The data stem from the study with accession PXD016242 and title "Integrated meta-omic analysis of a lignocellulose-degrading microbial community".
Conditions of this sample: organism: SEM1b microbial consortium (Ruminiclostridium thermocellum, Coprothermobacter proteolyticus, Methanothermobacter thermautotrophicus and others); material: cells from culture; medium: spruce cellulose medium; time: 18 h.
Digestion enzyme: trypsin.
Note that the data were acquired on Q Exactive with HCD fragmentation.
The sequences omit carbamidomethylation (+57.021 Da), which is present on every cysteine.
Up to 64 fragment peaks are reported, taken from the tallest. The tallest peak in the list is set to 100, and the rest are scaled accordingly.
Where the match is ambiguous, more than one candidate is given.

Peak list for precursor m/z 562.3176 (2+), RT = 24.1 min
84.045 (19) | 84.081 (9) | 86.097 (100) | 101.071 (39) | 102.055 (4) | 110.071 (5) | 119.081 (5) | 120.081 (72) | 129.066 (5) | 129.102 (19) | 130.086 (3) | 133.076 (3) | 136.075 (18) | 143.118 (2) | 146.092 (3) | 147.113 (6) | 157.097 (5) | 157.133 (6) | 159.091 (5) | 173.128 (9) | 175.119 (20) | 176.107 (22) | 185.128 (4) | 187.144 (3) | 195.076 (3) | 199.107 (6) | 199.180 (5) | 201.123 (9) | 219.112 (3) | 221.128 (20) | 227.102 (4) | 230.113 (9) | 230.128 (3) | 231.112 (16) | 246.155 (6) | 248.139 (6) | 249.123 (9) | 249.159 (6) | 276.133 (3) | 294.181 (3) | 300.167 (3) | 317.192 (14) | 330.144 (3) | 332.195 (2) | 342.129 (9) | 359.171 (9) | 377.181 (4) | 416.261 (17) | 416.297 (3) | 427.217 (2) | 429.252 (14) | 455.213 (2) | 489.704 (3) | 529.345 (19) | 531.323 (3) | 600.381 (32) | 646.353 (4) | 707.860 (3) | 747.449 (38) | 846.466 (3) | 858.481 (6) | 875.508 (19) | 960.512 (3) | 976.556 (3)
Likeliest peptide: FTQFALVAAR
Match probability: 99%
Monoisotopic mass: 1122.6186 Da
Bond coverage: 9 of 9
Organism: Coprothermobacter proteolyticus
Order taken from the database: none
Interpreted peaks:
84.045,imm Q-NH3
86.097,imm L/I
101.071,imm Q
120.081,imm F
157.133,int. AL-CO
175.119,y1
185.128,int. AL
219.112,int. FA
221.128,a2
230.113,int. TQ
231.112,b2-H2O
246.155,y2
248.139,int. QF-CO
249.123,b2
276.133,int. QF
300.167,y3-NH3
317.192,y3
332.195,int. FAL
359.171,b3-H2O
377.181,b3
416.261,y4
529.345,y5
600.381,y6
747.449,y7
858.481,y8-NH3
875.508,y8
976.556,y9